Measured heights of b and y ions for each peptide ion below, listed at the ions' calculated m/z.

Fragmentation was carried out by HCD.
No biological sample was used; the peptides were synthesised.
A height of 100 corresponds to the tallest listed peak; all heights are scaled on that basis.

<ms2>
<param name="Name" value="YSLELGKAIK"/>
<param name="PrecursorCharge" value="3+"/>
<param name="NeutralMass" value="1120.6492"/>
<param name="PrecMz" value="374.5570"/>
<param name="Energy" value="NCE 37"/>
<peak_list>
<ion mz="147.113" rel_int="100" label="y1"/>
<ion mz="230.168" rel_int="2" label="y4^2+"/>
<ion mz="251.103" rel_int="18" label="b2"/>
<ion mz="258.679" rel_int="7" label="y5^2+"/>
<ion mz="260.197" rel_int="52" label="y2"/>
<ion mz="315.221" rel_int="9" label="y6^2+"/>
<ion mz="331.234" rel_int="96" label="y3"/>
<ion mz="364.187" rel_int="1" label="b3"/>
<ion mz="379.742" rel_int="1" label="y7^2+"/>
<ion mz="436.284" rel_int="2" label="y8^2+"/>
<ion mz="459.329" rel_int="18" label="y4"/>
<ion mz="493.229" rel_int="1" label="b4"/>
<ion mz="516.350" rel_int="85" label="y5"/>
<ion mz="629.434" rel_int="64" label="y6"/>
<ion mz="758.477" rel_int="47" label="y7"/>
<ion mz="871.561" rel_int="1" label="y8"/>
</peak_list>
</ms2>

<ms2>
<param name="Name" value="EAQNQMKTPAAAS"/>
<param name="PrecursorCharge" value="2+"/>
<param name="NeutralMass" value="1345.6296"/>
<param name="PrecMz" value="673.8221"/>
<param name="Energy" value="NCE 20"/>
<peak_list>
<ion mz="177.087" rel_int="31" label="y2"/>
<ion mz="201.087" rel_int="2" label="b2"/>
<ion mz="248.124" rel_int="12" label="y3"/>
<ion mz="319.161" rel_int="1" label="y4"/>
<ion mz="329.146" rel_int="11" label="b3"/>
<ion mz="416.214" rel_int="51" label="y5"/>
<ion mz="443.188" rel_int="7" label="b4"/>
<ion mz="509.753" rel_int="1" label="y10^2+"/>
<ion mz="514.745" rel_int="2" label="b9^2+"/>
<ion mz="517.262" rel_int="13" label="y6"/>
<ion mz="550.264" rel_int="14" label="b10^2+"/>
<ion mz="571.247" rel_int="18" label="b5"/>
<ion mz="573.782" rel_int="18" label="y11^2+"/>
<ion mz="585.782" rel_int="83" label="b11^2+"/>
<ion mz="609.301" rel_int="3" label="y12^2+"/>
<ion mz="621.301" rel_int="100" label="b12^2+"/>
<ion mz="645.357" rel_int="23" label="y7"/>
<ion mz="702.288" rel_int="15" label="b6"/>
<ion mz="776.397" rel_int="29" label="y8"/>
<ion mz="830.383" rel_int="7" label="b7"/>
<ion mz="904.456" rel_int="9" label="y9"/>
<ion mz="931.430" rel_int="33" label="b8"/>
<ion mz="1018.499" rel_int="14" label="y10"/>
<ion mz="1028.483" rel_int="1" label="b9"/>
<ion mz="1099.520" rel_int="15" label="b10"/>
<ion mz="1170.557" rel_int="15" label="b11"/>
</peak_list>
</ms2>

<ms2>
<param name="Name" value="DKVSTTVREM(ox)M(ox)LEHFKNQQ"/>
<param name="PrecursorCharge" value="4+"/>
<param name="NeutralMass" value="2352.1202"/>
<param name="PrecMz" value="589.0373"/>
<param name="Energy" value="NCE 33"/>
<peak_list>
<ion mz="147.076" rel_int="100" label="y1"/>
<ion mz="244.129" rel_int="77" label="b2"/>
<ion mz="275.135" rel_int="5" label="y2"/>
<ion mz="339.517" rel_int="1" label="b9^3+"/>
<ion mz="343.198" rel_int="44" label="b3"/>
<ion mz="388.529" rel_int="2" label="b10^3+"/>
<ion mz="389.178" rel_int="4" label="y3"/>
<ion mz="401.204" rel_int="21" label="y6^2+"/>
<ion mz="430.230" rel_int="3" label="b4"/>
<ion mz="437.541" rel_int="2" label="b11^3+"/>
<ion mz="444.251" rel_int="1" label="b8^2+"/>
<ion mz="465.725" rel_int="2" label="y7^2+"/>
<ion mz="508.772" rel_int="3" label="b9^2+"/>
<ion mz="517.273" rel_int="11" label="y4"/>
<ion mz="522.267" rel_int="2" label="y8^2+"/>
<ion mz="531.277" rel_int="3" label="b5"/>
<ion mz="563.936" rel_int="2" label="b14^3+"/>
<ion mz="574.608" rel_int="1" label="y13^3+"/>
<ion mz="582.290" rel_int="4" label="b10^2+"/>
<ion mz="608.291" rel_int="2" label="y14^3+"/>
<ion mz="612.959" rel_int="2" label="b15^3+"/>
<ion mz="632.325" rel_int="2" label="b6"/>
<ion mz="641.973" rel_int="3" label="y15^3+"/>
<ion mz="655.657" rel_int="4" label="b16^3+"/>
<ion mz="655.808" rel_int="3" label="b11^2+"/>
<ion mz="664.341" rel_int="13" label="y5"/>
<ion mz="670.984" rel_int="25" label="y16^3+"/>
<ion mz="693.671" rel_int="2" label="b17^3+"/>
<ion mz="704.007" rel_int="24" label="y17^3+"/>
<ion mz="712.350" rel_int="1" label="b12^2+"/>
<ion mz="736.358" rel_int="3" label="b18^3+"/>
<ion mz="801.400" rel_int="10" label="y6"/>
<ion mz="861.409" rel_int="2" label="y13^2+"/>
<ion mz="911.932" rel_int="2" label="y14^2+"/>
<ion mz="930.443" rel_int="4" label="y7"/>
<ion mz="962.456" rel_int="2" label="y15^2+"/>
<ion mz="982.982" rel_int="2" label="b16^2+"/>
<ion mz="1005.972" rel_int="3" label="y16^2+"/>
</peak_list>
</ms2>

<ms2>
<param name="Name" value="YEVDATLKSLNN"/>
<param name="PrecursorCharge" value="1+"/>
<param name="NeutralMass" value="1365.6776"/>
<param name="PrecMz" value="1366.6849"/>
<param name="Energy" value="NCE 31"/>
<peak_list>
<ion mz="247.104" rel_int="8" label="y2"/>
<ion mz="293.113" rel_int="32" label="b2"/>
<ion mz="392.182" rel_int="24" label="b3"/>
<ion mz="507.209" rel_int="15" label="b4"/>
<ion mz="575.315" rel_int="100" label="y5"/>
<ion mz="578.246" rel_int="25" label="b5"/>
<ion mz="679.293" rel_int="39" label="b6"/>
<ion mz="688.399" rel_int="43" label="y6"/>
<ion mz="789.446" rel_int="15" label="y7"/>
<ion mz="792.377" rel_int="40" label="b7"/>
<ion mz="860.484" rel_int="25" label="y8"/>
<ion mz="920.472" rel_int="17" label="b8"/>
<ion mz="1007.504" rel_int="85" label="b9"/>
<ion mz="1074.579" rel_int="9" label="y10"/>
<ion mz="1120.589" rel_int="28" label="b10"/>
<ion mz="1234.631" rel_int="38" label="b11"/>
</peak_list>
</ms2>

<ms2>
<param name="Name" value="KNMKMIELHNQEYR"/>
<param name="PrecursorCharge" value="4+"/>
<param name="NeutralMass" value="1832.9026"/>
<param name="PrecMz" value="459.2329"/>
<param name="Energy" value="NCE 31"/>
<peak_list>
<ion mz="175.119" rel_int="44" label="y1"/>
<ion mz="298.145" rel_int="3" label="y4^2+"/>
<ion mz="317.164" rel_int="6" label="b5^2+"/>
<ion mz="338.182" rel_int="83" label="y2"/>
<ion mz="355.167" rel_int="8" label="y5^2+"/>
<ion mz="373.706" rel_int="4" label="b6^2+"/>
<ion mz="374.186" rel_int="35" label="b3"/>
<ion mz="375.868" rel_int="7" label="b9^3+"/>
<ion mz="401.204" rel_int="4" label="y9^3+"/>
<ion mz="413.883" rel_int="17" label="b10^3+"/>
<ion mz="423.696" rel_int="92" label="y6^2+"/>
<ion mz="438.228" rel_int="6" label="b7^2+"/>
<ion mz="444.884" rel_int="4" label="y10^3+"/>
<ion mz="456.569" rel_int="3" label="b11^3+"/>
<ion mz="467.225" rel_int="51" label="y3"/>
<ion mz="480.238" rel_int="58" label="y7^2+"/>
<ion mz="487.582" rel_int="8" label="y11^3+"/>
<ion mz="494.770" rel_int="3" label="b8^2+"/>
<ion mz="502.281" rel_int="30" label="b4"/>
<ion mz="531.262" rel_int="14" label="y12^3+"/>
<ion mz="544.760" rel_int="74" label="y8^2+"/>
<ion mz="563.299" rel_int="19" label="b9^2+"/>
<ion mz="569.276" rel_int="58" label="y13^3+"/>
<ion mz="595.283" rel_int="48" label="y4"/>
<ion mz="601.302" rel_int="100" label="y9^2+"/>
<ion mz="620.320" rel_int="10" label="b10^2+"/>
<ion mz="633.321" rel_int="7" label="b5"/>
<ion mz="666.822" rel_int="54" label="y10^2+"/>
<ion mz="709.326" rel_int="85" label="y5"/>
<ion mz="730.869" rel_int="24" label="y11^2+"/>
<ion mz="746.405" rel_int="10" label="b6"/>
<ion mz="846.385" rel_int="35" label="y6"/>
<ion mz="959.469" rel_int="15" label="y7"/>
<ion mz="1088.512" rel_int="9" label="y8"/>
</peak_list>
</ms2>

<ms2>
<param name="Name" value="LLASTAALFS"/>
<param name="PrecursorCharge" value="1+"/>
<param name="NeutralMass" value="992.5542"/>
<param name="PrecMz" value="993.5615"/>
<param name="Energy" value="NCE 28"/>
<peak_list>
<ion mz="227.175" rel_int="18" label="b2"/>
<ion mz="253.118" rel_int="15" label="y2"/>
<ion mz="298.213" rel_int="25" label="b3"/>
<ion mz="385.245" rel_int="6" label="b4"/>
<ion mz="486.292" rel_int="15" label="b5"/>
<ion mz="557.329" rel_int="34" label="b6"/>
<ion mz="628.366" rel_int="100" label="b7"/>
<ion mz="741.451" rel_int="56" label="b8"/>
<ion mz="767.393" rel_int="16" label="y8"/>
<ion mz="888.519" rel_int="18" label="b9"/>
</peak_list>
</ms2>

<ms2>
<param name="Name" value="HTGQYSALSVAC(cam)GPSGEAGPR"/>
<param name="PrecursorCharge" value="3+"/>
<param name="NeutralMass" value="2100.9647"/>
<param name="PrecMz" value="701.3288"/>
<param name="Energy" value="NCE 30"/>
<peak_list>
<ion mz="175.119" rel_int="8" label="y1"/>
<ion mz="329.193" rel_int="38" label="y3"/>
<ion mz="373.167" rel_int="10" label="b7^2+"/>
<ion mz="385.693" rel_int="28" label="y8^2+"/>
<ion mz="400.230" rel_int="14" label="y4"/>
<ion mz="414.204" rel_int="13" label="y9^2+"/>
<ion mz="429.709" rel_int="10" label="b8^2+"/>
<ion mz="473.225" rel_int="24" label="b9^2+"/>
<ion mz="494.219" rel_int="14" label="y10^2+"/>
<ion mz="586.294" rel_int="23" label="y6"/>
<ion mz="673.326" rel_int="31" label="y7"/>
<ion mz="674.289" rel_int="27" label="b6"/>
<ion mz="745.326" rel_int="37" label="b7"/>
<ion mz="770.379" rel_int="69" label="y8"/>
<ion mz="827.401" rel_int="100" label="y9"/>
<ion mz="858.410" rel_int="22" label="b8"/>
<ion mz="945.442" rel_int="33" label="b9"/>
<ion mz="987.431" rel_int="68" label="y10"/>
<ion mz="1058.468" rel_int="54" label="y11"/>
<ion mz="1115.548" rel_int="23" label="b11"/>
<ion mz="1244.569" rel_int="12" label="y13"/>
</peak_list>
</ms2>